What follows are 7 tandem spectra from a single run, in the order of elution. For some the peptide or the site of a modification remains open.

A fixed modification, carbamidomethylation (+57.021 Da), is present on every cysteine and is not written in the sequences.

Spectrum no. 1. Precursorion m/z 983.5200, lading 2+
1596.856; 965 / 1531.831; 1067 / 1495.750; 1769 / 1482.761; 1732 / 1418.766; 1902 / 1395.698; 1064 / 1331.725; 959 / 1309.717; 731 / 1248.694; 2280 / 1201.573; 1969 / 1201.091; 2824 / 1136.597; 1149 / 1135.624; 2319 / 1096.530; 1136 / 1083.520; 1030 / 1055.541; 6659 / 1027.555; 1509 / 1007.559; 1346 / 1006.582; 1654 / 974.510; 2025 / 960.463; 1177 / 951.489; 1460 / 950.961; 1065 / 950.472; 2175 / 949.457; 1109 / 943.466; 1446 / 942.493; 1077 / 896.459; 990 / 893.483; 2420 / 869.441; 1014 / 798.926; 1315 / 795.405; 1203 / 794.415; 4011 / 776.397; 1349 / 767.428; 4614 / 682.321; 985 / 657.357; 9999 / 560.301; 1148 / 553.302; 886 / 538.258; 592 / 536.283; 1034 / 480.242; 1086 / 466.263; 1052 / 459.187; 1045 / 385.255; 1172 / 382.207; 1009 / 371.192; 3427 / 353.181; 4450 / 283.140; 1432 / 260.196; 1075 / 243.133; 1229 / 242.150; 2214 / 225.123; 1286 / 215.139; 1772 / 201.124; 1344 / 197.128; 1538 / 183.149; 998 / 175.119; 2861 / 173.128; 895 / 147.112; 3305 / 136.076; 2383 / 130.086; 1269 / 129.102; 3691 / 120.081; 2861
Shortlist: {"ELQLSM(+15.99)LEIVHPGQVEK": "99%"}
Calculated monoisotopic mass: 1965.0241 Da
Cleavages seen: 10 of 16
Peaks accounted for:
1596.856; 965 [unknown] / 1531.831; 1067 [unknown] / 1495.750; 1769 [unknown] / 1482.761; 1732 [y13+] / 1418.766; 1902 [y13-CH4SO+] / 1395.698; 1064 [unknown] / 1331.725; 959 [y12-CH4SO+] / 1309.717; 731 [unknown] / 1248.694; 2280 [y11+] / 1201.573; 1969 [unknown] / 1201.091; 2824 [unknown] / 1136.597; 1149 [unknown] / 1135.624; 2319 [unknown] / 1096.530; 1136 [unknown] / 1083.520; 1030 [unknown] / 1055.541; 6659 [b9-H2O+] / 1027.555; 1509 [unknown] / 1007.559; 1346 [unknown] / 1006.582; 1654 [unknown] / 974.510; 2025 [parent-H2O++] / 960.463; 1177 [b8+] / 951.489; 1460 [unknown] / 950.961; 1065 [unknown] / 950.472; 2175 [unknown] / 949.457; 1109 [unknown] / 943.466; 1446 [unknown] / 942.493; 1077 [unknown] / 896.459; 990 [unknown] / 893.483; 2420 [y8+] / 869.441; 1014 [unknown] / 798.926; 1315 [unknown] / 795.405; 1203 [unknown] / 794.415; 4011 [y7+] / 776.397; 1349 [y7-H2O+] / 767.428; 4614 [b7-CH4SO+] / 682.321; 985 [unknown] / 657.357; 9999 [y6+] / 560.301; 1148 [y5+] / 553.302; 886 [b5-H2O+] / 538.258; 592 [unknown] / 536.283; 1034 [unknown] / 480.242; 1086 [unknown] / 466.263; 1052 [b4-H2O+] / 459.187; 1045 [unknown] / 385.255; 1172 [unknown] / 382.207; 1009 [internal-PGQV] / 371.192; 3427 [b3+] / 353.181; 4450 [b3-H2O+] / 283.140; 1432 [internal-PGQ] / 260.196; 1075 [unknown] / 243.133; 1229 [b2+] / 242.150; 2214 [internal-LQ] / 225.123; 1286 [b2-H2O+] / 215.139; 1772 [a2+] / 201.124; 1344 [internal-LS] / 197.128; 1538 [unknown] / 183.149; 998 [unknown] / 175.119; 2861 [unknown] / 173.128; 895 [internal-LS-CO] / 147.112; 3305 [y1+] / 136.076; 2383 [unknown] / 130.086; 1269 [y1-NH3+] / 129.102; 3691 [y1-H2O+] / 120.081; 2861 [unknown]

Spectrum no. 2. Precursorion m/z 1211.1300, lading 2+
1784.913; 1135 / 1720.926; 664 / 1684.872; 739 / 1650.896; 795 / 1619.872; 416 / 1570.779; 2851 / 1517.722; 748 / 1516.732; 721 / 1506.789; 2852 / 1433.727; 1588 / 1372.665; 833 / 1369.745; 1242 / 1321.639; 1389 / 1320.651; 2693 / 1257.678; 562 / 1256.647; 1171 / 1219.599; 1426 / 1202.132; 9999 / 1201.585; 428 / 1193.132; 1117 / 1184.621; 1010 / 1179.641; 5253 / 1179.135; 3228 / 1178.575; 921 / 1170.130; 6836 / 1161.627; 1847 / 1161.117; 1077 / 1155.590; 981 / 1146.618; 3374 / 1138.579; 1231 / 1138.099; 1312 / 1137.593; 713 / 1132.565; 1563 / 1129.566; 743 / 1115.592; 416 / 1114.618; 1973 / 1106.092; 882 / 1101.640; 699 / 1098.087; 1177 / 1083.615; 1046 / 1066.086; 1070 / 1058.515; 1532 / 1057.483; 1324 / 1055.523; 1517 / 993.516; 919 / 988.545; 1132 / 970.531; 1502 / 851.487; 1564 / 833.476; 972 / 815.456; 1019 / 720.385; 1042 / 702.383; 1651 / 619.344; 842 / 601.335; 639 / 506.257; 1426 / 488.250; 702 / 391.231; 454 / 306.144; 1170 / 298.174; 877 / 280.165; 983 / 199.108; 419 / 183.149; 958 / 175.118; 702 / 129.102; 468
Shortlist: {"EPPLSLTIHLTSPVVREEM(+15.99)EK": "90%"}
Calculated monoisotopic mass: 2420.2621 Da
Cleavages seen: 9 of 20
Peaks accounted for:
1784.913; 1135 [y15+] / 1720.926; 664 [y15-CH4SO+] / 1684.872; 739 [unknown] / 1650.896; 795 [unknown] / 1619.872; 416 [y14-CH4SO+] / 1570.779; 2851 [y13+] / 1517.722; 748 [unknown] / 1516.732; 721 [unknown] / 1506.789; 2852 [y13-CH4SO+] / 1433.727; 1588 [y12+] / 1372.665; 833 [unknown] / 1369.745; 1242 [unknown] / 1321.639; 1389 [unknown] / 1320.651; 2693 [y11+] / 1257.678; 562 [unknown] / 1256.647; 1171 [y11-CH4SO+] / 1219.599; 1426 [y10+] / 1202.132; 9999 [parent-H2O++] / 1201.585; 428 [y10-H2O+] / 1193.132; 1117 [unknown] / 1184.621; 1010 [unknown] / 1179.641; 5253 [parent-CH4SO++ M+1] / 1179.135; 3228 [parent-CH4SO++] / 1178.575; 921 [unknown] / 1170.130; 6836 [unknown] / 1161.627; 1847 [unknown] / 1161.117; 1077 [unknown] / 1155.590; 981 [unknown] / 1146.618; 3374 [y20++] / 1138.579; 1231 [unknown] / 1138.099; 1312 [b20++] / 1137.593; 713 [unknown] / 1132.565; 1563 [y9+] / 1129.566; 743 [b20-NH3++] / 1115.592; 416 [unknown] / 1114.618; 1973 [y20-CH4SO++] / 1106.092; 882 [unknown] / 1101.640; 699 [b10+] / 1098.087; 1177 [y19++] / 1083.615; 1046 [b10-H2O+] / 1066.086; 1070 [y19-CH4SO++] / 1058.515; 1532 [unknown] / 1057.483; 1324 [unknown] / 1055.523; 1517 [unknown] / 993.516; 919 [unknown] / 988.545; 1132 [b9+] / 970.531; 1502 [b9-H2O+] / 851.487; 1564 [b8+] / 833.476; 972 [b8-H2O+] / 815.456; 1019 [unknown] / 720.385; 1042 [b7-H2O+] / 702.383; 1651 [unknown] / 619.344; 842 [b6-H2O+] / 601.335; 639 [unknown] / 506.257; 1426 [b5-H2O+] / 488.250; 702 [unknown] / 391.231; 454 [unknown] / 306.144; 1170 [b3-H2O+] / 298.174; 877 [internal-PLS] / 280.165; 983 [internal-PLS-H2O] / 199.108; 419 [a2+] / 183.149; 958 [unknown] / 175.118; 702 [unknown] / 129.102; 468 [y1-H2O+]

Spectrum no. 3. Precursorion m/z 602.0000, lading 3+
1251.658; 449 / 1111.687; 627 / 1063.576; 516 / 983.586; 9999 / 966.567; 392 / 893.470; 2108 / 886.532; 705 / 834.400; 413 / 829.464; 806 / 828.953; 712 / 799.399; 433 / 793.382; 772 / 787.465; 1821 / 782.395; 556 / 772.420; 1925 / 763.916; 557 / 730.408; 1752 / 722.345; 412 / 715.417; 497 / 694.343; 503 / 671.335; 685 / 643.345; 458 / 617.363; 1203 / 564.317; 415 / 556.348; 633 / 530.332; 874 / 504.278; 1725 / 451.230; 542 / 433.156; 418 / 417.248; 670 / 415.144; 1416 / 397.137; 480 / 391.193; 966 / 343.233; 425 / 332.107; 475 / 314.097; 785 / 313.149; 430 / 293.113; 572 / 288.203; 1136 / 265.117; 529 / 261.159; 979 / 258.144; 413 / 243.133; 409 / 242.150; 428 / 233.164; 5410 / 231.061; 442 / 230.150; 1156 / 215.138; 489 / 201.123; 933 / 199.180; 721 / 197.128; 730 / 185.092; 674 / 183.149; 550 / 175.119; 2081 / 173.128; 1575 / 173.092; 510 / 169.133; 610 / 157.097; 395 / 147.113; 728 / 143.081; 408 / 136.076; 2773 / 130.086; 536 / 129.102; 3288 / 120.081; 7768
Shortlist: {"FLN(+0.98)DTTKPVGLLLSER": "98%"}
Calculated monoisotopic mass: 1802.9778 Da
Cleavages seen: 10 of 15
Peaks accounted for:
1251.658; 449 [unknown] / 1111.687; 627 [y10+] / 1063.576; 516 [unknown] / 983.586; 9999 [y9+] / 966.567; 392 [y9-NH3+] / 893.470; 2108 [unknown] / 886.532; 705 [y8+] / 834.400; 413 [unknown] / 829.464; 806 [unknown] / 828.953; 712 [y15++] / 799.399; 433 [unknown] / 793.382; 772 [unknown] / 787.465; 1821 [y7+] / 782.395; 556 [unknown] / 772.420; 1925 [y14++] / 763.916; 557 [y14-NH3++] / 730.408; 1752 [unknown] / 722.345; 412 [unknown] / 715.417; 497 [unknown] / 694.343; 503 [unknown] / 671.335; 685 [unknown] / 643.345; 458 [unknown] / 617.363; 1203 [y5+] / 564.317; 415 [unknown] / 556.348; 633 [y10++] / 530.332; 874 [unknown] / 504.278; 1725 [y4+] / 451.230; 542 [unknown] / 433.156; 418 [internal-N(+0.98)DTT] / 417.248; 670 [unknown] / 415.144; 1416 [unknown] / 397.137; 480 [unknown] / 391.193; 966 [y3+] / 343.233; 425 [unknown] / 332.107; 475 [internal-N(+0.98)DT] / 314.097; 785 [internal-N(+0.98)DT-H2O] / 313.149; 430 [unknown] / 293.113; 572 [unknown] / 288.203; 1136 [unknown] / 265.117; 529 [unknown] / 261.159; 979 [b2+] / 258.144; 413 [unknown] / 243.133; 409 [unknown] / 242.150; 428 [unknown] / 233.164; 5410 [a2+] / 231.061; 442 [internal-N(+0.98)D] / 230.150; 1156 [internal-TK] / 215.138; 489 [unknown] / 201.123; 933 [internal-LS] / 199.180; 721 [unknown] / 197.128; 730 [internal-PV] / 185.092; 674 [unknown] / 183.149; 550 [unknown] / 175.119; 2081 [y1+] / 173.128; 1575 [internal-LS-CO] / 173.092; 510 [unknown] / 169.133; 610 [internal-PV-CO] / 157.097; 395 [internal-VG] / 147.113; 728 [unknown] / 143.081; 408 [unknown] / 136.076; 2773 [unknown] / 130.086; 536 [unknown] / 129.102; 3288 [internal-VG-CO] / 120.081; 7768 [immonium F]

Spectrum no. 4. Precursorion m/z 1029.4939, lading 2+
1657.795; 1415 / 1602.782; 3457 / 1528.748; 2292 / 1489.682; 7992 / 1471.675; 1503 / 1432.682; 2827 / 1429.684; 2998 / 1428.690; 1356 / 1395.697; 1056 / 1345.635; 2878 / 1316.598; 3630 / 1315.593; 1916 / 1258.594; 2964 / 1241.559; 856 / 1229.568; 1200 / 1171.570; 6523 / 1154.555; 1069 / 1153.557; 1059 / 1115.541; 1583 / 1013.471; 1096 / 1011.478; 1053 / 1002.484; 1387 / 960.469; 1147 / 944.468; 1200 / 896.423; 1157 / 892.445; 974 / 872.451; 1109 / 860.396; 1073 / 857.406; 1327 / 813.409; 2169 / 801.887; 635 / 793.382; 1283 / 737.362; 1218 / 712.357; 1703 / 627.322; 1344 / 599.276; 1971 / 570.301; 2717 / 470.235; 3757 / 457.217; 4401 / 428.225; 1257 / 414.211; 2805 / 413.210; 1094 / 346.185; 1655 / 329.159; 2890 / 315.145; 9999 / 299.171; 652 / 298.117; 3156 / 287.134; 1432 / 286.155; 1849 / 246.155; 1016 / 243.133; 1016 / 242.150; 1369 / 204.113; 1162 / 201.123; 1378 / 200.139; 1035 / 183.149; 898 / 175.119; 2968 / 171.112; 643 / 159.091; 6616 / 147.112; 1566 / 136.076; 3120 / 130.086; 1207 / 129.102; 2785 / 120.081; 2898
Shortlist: {"(+42.01)-VWQLGSSSPNFTLEGHEK": "99%"}
Calculated monoisotopic mass: 2056.9854 Da
Cleavages seen: 13 of 17
Peaks accounted for:
1657.795; 1415 [unknown] / 1602.782; 3457 [y15+] / 1528.748; 2292 [unknown] / 1489.682; 7992 [y14+] / 1471.675; 1503 [y14-H2O+] / 1432.682; 2827 [y13+] / 1429.684; 2998 [unknown] / 1428.690; 1356 [unknown] / 1395.697; 1056 [unknown] / 1345.635; 2878 [y12+] / 1316.598; 3630 [unknown] / 1315.593; 1916 [unknown] / 1258.594; 2964 [y11+] / 1241.559; 856 [y11-NH3+] / 1229.568; 1200 [unknown] / 1171.570; 6523 [y10+] / 1154.555; 1069 [y10-NH3+] / 1153.557; 1059 [y10-H2O+] / 1115.541; 1583 [unknown] / 1013.471; 1096 [unknown] / 1011.478; 1053 [unknown] / 1002.484; 1387 [unknown] / 960.469; 1147 [y8+] / 944.468; 1200 [unknown] / 896.423; 1157 [unknown] / 892.445; 974 [unknown] / 872.451; 1109 [unknown] / 860.396; 1073 [unknown] / 857.406; 1327 [y16-NH3++] / 813.409; 2169 [y7+] / 801.887; 635 [y15++] / 793.382; 1283 [y15-NH3++] / 737.362; 1218 [unknown] / 712.357; 1703 [y6+] / 627.322; 1344 [unknown] / 599.276; 1971 [y5+] / 570.301; 2717 [unknown] / 470.235; 3757 [y4+] / 457.217; 4401 [unknown] / 428.225; 1257 [a3+] / 414.211; 2805 [unknown] / 413.210; 1094 [y3+] / 346.185; 1655 [unknown] / 329.159; 2890 [unknown] / 315.145; 9999 [internal-WQ] / 299.171; 652 [internal-QLG] / 298.117; 3156 [unknown] / 287.134; 1432 [unknown] / 286.155; 1849 [unknown] / 246.155; 1016 [unknown] / 243.133; 1016 [internal-LE] / 242.150; 1369 [internal-QL] / 204.113; 1162 [unknown] / 201.123; 1378 [unknown] / 200.139; 1035 [unknown] / 183.149; 898 [unknown] / 175.119; 2968 [unknown] / 171.112; 643 [internal-LG] / 159.091; 6616 [immonium W] / 147.112; 1566 [y1+] / 136.076; 3120 [unknown] / 130.086; 1207 [y1-NH3+] / 129.102; 2785 [y1-H2O+] / 120.081; 2898 [immonium F]

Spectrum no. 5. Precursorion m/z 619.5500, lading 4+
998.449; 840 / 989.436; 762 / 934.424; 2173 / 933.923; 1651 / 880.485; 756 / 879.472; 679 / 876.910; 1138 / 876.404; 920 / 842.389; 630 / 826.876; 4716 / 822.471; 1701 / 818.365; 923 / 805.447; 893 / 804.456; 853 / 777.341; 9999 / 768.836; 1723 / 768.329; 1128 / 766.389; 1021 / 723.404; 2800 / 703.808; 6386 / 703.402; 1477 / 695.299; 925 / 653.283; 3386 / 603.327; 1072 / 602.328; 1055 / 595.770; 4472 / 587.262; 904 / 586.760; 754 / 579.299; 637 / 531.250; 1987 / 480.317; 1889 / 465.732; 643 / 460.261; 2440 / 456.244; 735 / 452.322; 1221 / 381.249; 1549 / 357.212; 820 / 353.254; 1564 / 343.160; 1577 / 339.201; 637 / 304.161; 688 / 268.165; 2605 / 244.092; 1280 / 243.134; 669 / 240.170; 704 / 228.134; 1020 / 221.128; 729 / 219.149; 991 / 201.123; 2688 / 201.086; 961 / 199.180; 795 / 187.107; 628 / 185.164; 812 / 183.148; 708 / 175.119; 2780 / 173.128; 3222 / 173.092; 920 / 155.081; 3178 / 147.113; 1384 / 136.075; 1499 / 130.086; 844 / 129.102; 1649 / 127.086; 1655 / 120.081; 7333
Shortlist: {"GPLLVQDVVFTDEMAHFDRER selected as M+1": "65%", "GPLLVQ(+0.98)DVVFTDEMAHFDRER": "25%"}
The extra dalton could be deamidation or an isotope peak.
Peaks accounted for, taking the likeliest candidate:
998.449; 840 [unknown] / 989.436; 762 [y16-NH3++] / 934.424; 2173 [y15++ M+1] / 933.923; 1651 [y15++] / 880.485; 756 [unknown] / 879.472; 679 [unknown] / 876.910; 1138 [y14++ M+1] / 876.404; 920 [y14++] / 842.389; 630 [y6-NH3+] / 826.876; 4716 [y13++] / 822.471; 1701 [b8+] / 818.365; 923 [y13-NH3++] / 805.447; 893 [b8-NH3+] / 804.456; 853 [b8-H2O+] / 777.341; 9999 [y12++] / 768.836; 1723 [y12-NH3++] / 768.329; 1128 [y12-H2O++] / 766.389; 1021 [unknown] / 723.404; 2800 [b7+] / 703.808; 6386 [y11++] / 703.402; 1477 [unknown] / 695.299; 925 [y11-NH3++] / 653.283; 3386 [y10++] / 603.327; 1072 [unknown] / 602.328; 1055 [unknown] / 595.770; 4472 [y9++] / 587.262; 904 [y9-NH3++] / 586.760; 754 [y9-H2O++] / 579.299; 637 [unknown] / 531.250; 1987 [y8++] / 480.317; 1889 [b5+] / 465.732; 643 [y7++] / 460.261; 2440 [y3+] / 456.244; 735 [internal-LVQD] / 452.322; 1221 [a5+] / 381.249; 1549 [b4+] / 357.212; 820 [unknown] / 353.254; 1564 [a4+] / 343.160; 1577 [internal-VQD] / 339.201; 637 [unknown] / 304.161; 688 [y2+] / 268.165; 2605 [b3+] / 244.092; 1280 [internal-QD] / 243.134; 669 [unknown] / 240.170; 704 [a3+] / 228.134; 1020 [internal-VQ] / 221.128; 729 [unknown] / 219.149; 991 [unknown] / 201.123; 2688 [unknown] / 201.086; 961 [unknown] / 199.180; 795 [unknown] / 187.107; 628 [unknown] / 185.164; 812 [unknown] / 183.148; 708 [unknown] / 175.119; 2780 [y1+] / 173.128; 3222 [unknown] / 173.092; 920 [unknown] / 155.081; 3178 [b2+] / 147.113; 1384 [unknown] / 136.075; 1499 [unknown] / 130.086; 844 [unknown] / 129.102; 1649 [unknown] / 127.086; 1655 [a2+] / 120.081; 7333 [immonium F]

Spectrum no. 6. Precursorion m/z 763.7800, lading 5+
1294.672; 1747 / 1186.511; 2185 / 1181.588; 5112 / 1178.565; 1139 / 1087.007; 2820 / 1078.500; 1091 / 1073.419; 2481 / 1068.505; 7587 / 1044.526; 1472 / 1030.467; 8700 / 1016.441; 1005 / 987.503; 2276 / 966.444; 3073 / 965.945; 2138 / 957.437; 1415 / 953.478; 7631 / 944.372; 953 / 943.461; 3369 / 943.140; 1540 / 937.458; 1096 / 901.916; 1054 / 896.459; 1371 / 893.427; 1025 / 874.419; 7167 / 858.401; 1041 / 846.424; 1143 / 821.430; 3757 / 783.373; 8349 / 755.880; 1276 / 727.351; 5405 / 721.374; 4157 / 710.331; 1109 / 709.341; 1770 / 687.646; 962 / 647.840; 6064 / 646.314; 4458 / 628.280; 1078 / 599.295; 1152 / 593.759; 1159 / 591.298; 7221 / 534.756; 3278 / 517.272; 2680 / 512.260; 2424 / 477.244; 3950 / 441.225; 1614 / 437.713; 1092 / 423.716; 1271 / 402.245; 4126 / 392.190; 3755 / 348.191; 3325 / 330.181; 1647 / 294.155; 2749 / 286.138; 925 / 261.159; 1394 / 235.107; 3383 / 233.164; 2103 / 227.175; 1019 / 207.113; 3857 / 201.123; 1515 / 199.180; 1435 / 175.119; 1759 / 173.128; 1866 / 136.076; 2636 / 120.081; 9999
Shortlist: {"VGHFASQFLGYQQHDSQELLSFLLDGLHEDLNR selected as M+1": "90%"}
Calculated monoisotopic mass: 3812.8547 Da
Cleavages seen: 24 of 32
Peaks accounted for:
1294.672; 1747 [y11+] / 1186.511; 2185 [unknown] / 1181.588; 5112 [y10+] / 1178.565; 1139 [unknown] / 1087.007; 2820 [b19++] / 1078.500; 1091 [b19-NH3++] / 1073.419; 2481 [unknown] / 1068.505; 7587 [y9+] / 1044.526; 1472 [b10+] / 1030.467; 8700 [b18++] / 1016.441; 1005 [unknown] / 987.503; 2276 [b9+] / 966.444; 3073 [b17++ M+1] / 965.945; 2138 [b17++] / 957.437; 1415 [b17-NH3++] / 953.478; 7631 [y8+] / 944.372; 953 [unknown] / 943.461; 3369 [unknown] / 943.140; 1540 [unknown] / 937.458; 1096 [unknown] / 901.916; 1054 [b16++] / 896.459; 1371 [y7+] / 893.427; 1025 [unknown] / 874.419; 7167 [b8+] / 858.401; 1041 [b15++] / 846.424; 1143 [a8+] / 821.430; 3757 [y14++] / 783.373; 8349 [y6+] / 755.880; 1276 [y13-H2O++] / 727.351; 5405 [b7+] / 721.374; 4157 [y12++] / 710.331; 1109 [b7-NH3+] / 709.341; 1770 [b7-H2O+] / 687.646; 962 [unknown] / 647.840; 6064 [y11++] / 646.314; 4458 [y5+] / 628.280; 1078 [unknown] / 599.295; 1152 [b6+] / 593.759; 1159 [unknown] / 591.298; 7221 [y10++] / 534.756; 3278 [y9++] / 517.272; 2680 [y4+] / 512.260; 2424 [b5+] / 477.244; 3950 [y8++] / 441.225; 1614 [b4+] / 437.713; 1092 [b8++] / 423.716; 1271 [unknown] / 402.245; 4126 [y3+] / 392.190; 3755 [y6++] / 348.191; 3325 [internal-LSF] / 330.181; 1647 [internal-LSF-H2O] / 294.155; 2749 [b3+] / 286.138; 925 [internal-LDG] / 261.159; 1394 [internal-FL] / 235.107; 3383 [internal-SF] / 233.164; 2103 [internal-FL-CO] / 227.175; 1019 [internal-LL] / 207.113; 3857 [internal-SF-CO] / 201.123; 1515 [internal-LS] / 199.180; 1435 [internal-LL-CO] / 175.119; 1759 [y1+] / 173.128; 1866 [internal-LS-CO] / 136.076; 2636 [immonium Y] / 120.081; 9999 [immonium F]

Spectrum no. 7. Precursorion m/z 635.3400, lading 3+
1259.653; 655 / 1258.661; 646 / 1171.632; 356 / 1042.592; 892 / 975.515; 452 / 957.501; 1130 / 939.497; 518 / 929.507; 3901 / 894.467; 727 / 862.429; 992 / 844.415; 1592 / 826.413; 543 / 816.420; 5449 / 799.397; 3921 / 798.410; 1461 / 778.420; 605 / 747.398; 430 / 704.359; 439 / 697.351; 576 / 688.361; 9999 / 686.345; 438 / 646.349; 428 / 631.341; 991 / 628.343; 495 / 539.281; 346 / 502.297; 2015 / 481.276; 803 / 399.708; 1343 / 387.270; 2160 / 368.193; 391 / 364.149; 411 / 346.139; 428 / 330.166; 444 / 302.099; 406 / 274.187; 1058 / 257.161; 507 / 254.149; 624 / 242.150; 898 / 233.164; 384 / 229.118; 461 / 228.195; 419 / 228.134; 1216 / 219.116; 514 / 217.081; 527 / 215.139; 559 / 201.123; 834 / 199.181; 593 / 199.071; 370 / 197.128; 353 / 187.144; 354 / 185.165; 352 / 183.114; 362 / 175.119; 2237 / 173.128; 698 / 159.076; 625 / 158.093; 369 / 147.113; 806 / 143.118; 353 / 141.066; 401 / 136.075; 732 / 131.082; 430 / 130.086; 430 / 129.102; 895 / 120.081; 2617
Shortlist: {"GTLGGLFSQ(+0.98)ILQGEDIVR": "99%"}
Calculated monoisotopic mass: 1903.0051 Da
Cleavages seen: 12 of 17
Peaks accounted for:
1259.653; 655 [unknown] / 1258.661; 646 [y11+] / 1171.632; 356 [y10+] / 1042.592; 892 [y9+] / 975.515; 452 [b10+] / 957.501; 1130 [b10-H2O+] / 939.497; 518 [unknown] / 929.507; 3901 [y8+] / 894.467; 727 [unknown] / 862.429; 992 [b9+] / 844.415; 1592 [b9-H2O+] / 826.413; 543 [unknown] / 816.420; 5449 [y7+] / 799.397; 3921 [y7-NH3+] / 798.410; 1461 [y7-H2O+] / 778.420; 605 [unknown] / 747.398; 430 [unknown] / 704.359; 439 [unknown] / 697.351; 576 [unknown] / 688.361; 9999 [y6+] / 686.345; 438 [unknown] / 646.349; 428 [b7+] / 631.341; 991 [y5+] / 628.343; 495 [b7-H2O+] / 539.281; 346 [unknown] / 502.297; 2015 [y4+] / 481.276; 803 [b6-H2O+] / 399.708; 1343 [y7-H2O++] / 387.270; 2160 [y3+] / 368.193; 391 [b5-H2O+] / 364.149; 411 [internal-FSQ(+0.98)] / 346.139; 428 [internal-FSQ(+0.98)-H2O] / 330.166; 444 [internal-SQ(+0.98)I] / 302.099; 406 [internal-GED] / 274.187; 1058 [y2+] / 257.161; 507 [y2-NH3+] / 254.149; 624 [b3-H2O+] / 242.150; 898 [internal-LQ] / 233.164; 384 [unknown] / 229.118; 461 [internal-DI] / 228.195; 419 [unknown] / 228.134; 1216 [internal-LGG] / 219.116; 514 [unknown] / 217.081; 527 [internal-SQ(+0.98)] / 215.139; 559 [internal-TL] / 201.123; 834 [internal-DI-CO] / 199.181; 593 [unknown] / 199.071; 370 [internal-SQ(+0.98)-H2O] / 197.128; 353 [internal-TL-H2O] / 187.144; 354 [internal-TL-CO] / 185.165; 352 [unknown] / 183.114; 362 [unknown] / 175.119; 2237 [y1+] / 173.128; 698 [unknown] / 159.076; 625 [b2+] / 158.093; 369 [y1-NH3+] / 147.113; 806 [unknown] / 143.118; 353 [unknown] / 141.066; 401 [b2-H2O+] / 136.075; 732 [unknown] / 131.082; 430 [a2+] / 130.086; 430 [unknown] / 129.102; 895 [unknown] / 120.081; 2617 [immonium F]

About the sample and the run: This sample is of Homo sapiens origin. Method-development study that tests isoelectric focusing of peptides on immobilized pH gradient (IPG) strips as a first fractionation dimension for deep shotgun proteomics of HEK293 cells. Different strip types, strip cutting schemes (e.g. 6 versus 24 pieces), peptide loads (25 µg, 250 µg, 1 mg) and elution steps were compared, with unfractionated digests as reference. The sample: run type: fraction series; strain: HEK293; material: cells; dose: 250 µg peptide; fraction: 03. The proteins were cleaved with trypsin. Fragmentation was done with HCD.